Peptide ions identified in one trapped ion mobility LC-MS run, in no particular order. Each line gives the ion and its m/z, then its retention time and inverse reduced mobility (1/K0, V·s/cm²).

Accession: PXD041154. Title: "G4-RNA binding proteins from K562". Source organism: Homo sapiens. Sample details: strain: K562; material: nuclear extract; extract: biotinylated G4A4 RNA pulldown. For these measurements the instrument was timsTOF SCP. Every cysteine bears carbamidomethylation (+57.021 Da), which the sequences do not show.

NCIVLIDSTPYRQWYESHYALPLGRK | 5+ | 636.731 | 33.2 min | 0.862
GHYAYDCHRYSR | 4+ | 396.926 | 9.5 min | 0.691
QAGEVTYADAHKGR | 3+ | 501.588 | 8.6 min | 0.804
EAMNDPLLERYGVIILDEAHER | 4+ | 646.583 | 39.1 min | 0.894
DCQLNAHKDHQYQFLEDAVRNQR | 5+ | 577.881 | 21.8 min | 0.860